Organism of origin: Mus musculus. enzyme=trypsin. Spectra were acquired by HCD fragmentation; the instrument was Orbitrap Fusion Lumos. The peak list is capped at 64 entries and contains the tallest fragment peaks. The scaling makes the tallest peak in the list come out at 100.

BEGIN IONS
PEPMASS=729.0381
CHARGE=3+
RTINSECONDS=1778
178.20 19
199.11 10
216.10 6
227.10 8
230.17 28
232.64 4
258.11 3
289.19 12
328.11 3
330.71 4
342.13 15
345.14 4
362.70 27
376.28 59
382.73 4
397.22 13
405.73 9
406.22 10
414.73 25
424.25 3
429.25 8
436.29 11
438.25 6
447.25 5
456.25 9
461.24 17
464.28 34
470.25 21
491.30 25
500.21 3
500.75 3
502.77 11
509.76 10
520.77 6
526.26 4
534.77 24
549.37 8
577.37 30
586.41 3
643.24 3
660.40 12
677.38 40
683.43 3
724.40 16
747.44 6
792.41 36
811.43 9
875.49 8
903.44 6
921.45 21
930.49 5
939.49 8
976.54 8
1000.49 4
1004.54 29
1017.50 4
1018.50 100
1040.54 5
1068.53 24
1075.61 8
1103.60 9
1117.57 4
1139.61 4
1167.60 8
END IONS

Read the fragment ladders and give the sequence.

The neutral mass is 2184.092 Da for the 3+ precursor at m/z 729.0381.

y ladder as read from the C-terminus, with water plus a proton (19.018) as the base:
y1 376.28: +357.26 = K(+229.16)
y2 491.30: +115.02 = D
y3 677.38: +186.08 = W
y4 792.41: +115.03 = D
y5 921.45: +129.04 = E
y6 1018.50: +97.05 = P
y7 1117.57: +99.07 = V
Mass difference, last y ion to MH+: 1067.53 = a gap, left open

From a start of one proton (1.007), the b ions read from the N-terminal end:
b2 464.28: +463.27 = maybe A + Y, or F + S, or H + P, after taking off the terminal +229.16; order not shown
b3 577.37: +113.09 = L/I
b4 724.40: +147.03 = M(+15.99)
b5 811.43: +87.03 = S
b6 939.49: +128.06 = Q
b7 1068.53: +129.04 = E
b8 1167.60: +99.07 = V

These steps get as far as <463.27>LM[+15.9949]SQEVPEDWDK[+229.1629], leaving the gaps open. Mass does not tell L from I, so L stands for either.

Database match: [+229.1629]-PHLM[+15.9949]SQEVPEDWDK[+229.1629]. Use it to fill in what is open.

Gap 463.27 -> [+229.1629]-PH (463.275)
Calculated mass 2184.093 Da; observed 2184.092 Da.

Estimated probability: 0.99
Assignments: 199.11 -> internal PE-CO; 216.10 -> internal SQ; 227.10 -> internal PE; 230.17 -> tag ion; 232.64 -> b2 2+; 258.11 -> internal QE; 289.19 -> b3 2+; 342.13 -> internal PED; 345.14 -> internal SQE; 362.70 -> b4 2+; 376.28 -> y1; 397.22 -> b5-H2O 2+; 406.22 -> b5 2+; 436.29 -> a2; 461.24 -> b6-H2O 2+; 464.28 -> b2; 470.25 -> b6 2+; 491.30 -> y2; 500.75 -> y6-H2O 2+; 509.76 -> y6 2+; 526.26 -> b7-NH3 2+; 534.77 -> b7 2+; 549.37 -> a3; 577.37 -> b3; 643.24 -> internal PEDWD; 660.40 -> b4-CH4SO; 677.38 -> y3; 724.40 -> b4; 747.44 -> b5-CH4SO; 792.41 -> y4; 811.43 -> b5; 875.49 -> b6-CH4SO; 903.44 -> y5-H2O; 921.45 -> y5; 939.49 -> b6; 1000.49 -> y6-H2O; 1004.54 -> b7-CH4SO; 1018.50 -> y6; 1040.54 -> a7; 1068.53 -> b7; 1103.60 -> b8-CH4SO; 1117.57 -> y7; 1139.61 -> a8; 1167.60 -> b8